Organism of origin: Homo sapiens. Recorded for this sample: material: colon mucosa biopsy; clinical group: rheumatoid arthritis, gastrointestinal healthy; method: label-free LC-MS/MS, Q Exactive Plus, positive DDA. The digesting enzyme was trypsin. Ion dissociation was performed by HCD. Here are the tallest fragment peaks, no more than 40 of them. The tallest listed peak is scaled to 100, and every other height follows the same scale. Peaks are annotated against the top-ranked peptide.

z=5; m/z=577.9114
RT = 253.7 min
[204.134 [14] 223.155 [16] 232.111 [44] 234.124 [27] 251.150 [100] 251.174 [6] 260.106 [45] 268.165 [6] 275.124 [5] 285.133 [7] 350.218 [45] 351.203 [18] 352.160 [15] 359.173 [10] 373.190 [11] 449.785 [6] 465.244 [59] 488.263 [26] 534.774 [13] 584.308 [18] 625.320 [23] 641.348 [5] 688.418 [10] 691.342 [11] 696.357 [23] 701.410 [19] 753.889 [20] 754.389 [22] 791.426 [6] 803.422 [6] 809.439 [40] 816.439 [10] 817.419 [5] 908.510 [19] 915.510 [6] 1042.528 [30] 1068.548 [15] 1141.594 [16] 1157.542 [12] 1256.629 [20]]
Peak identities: 204.13 = y2, 351.20 = y3, 488.26 = y4, 625.32 = y5, 696.36 = y6, 809.44 = y7, 908.51 = y8, 1068.55 = y9, 534.77 = y9^2+, 584.31 = y10^2+, 251.15 = b2, 350.22 = b3, 465.24 = b4, 691.34 = b6, 753.89 = b13^2+, 803.42 = b14^2+, 223.16 = a2, 232.11 = internal VC(cam)-CO, 260.11 = internal VC(cam), 275.12 = internal HH, 285.13 = internal HF, 352.16 = internal HVD, 359.17 = internal VC(cam)V, 373.19 = internal LVC(cam), 754.39 = b13^2+ isotope
Proposed sequence: LHVDPENFRLLGN(deam)VLVC(cam)VLAHHFGK
Estimated confidence: 65%
Not ruled out: LHVDPEN(deam)FRLLGNVLVC(cam)VLAHHFGK (confidence 35%)
The doubt is over which residue is modified.
From protein: Hemoglobin subunit beta (HBB, P68871)
Residues: 97-121
Taxon: Homo sapiens
Observed mass: 2884.521 Da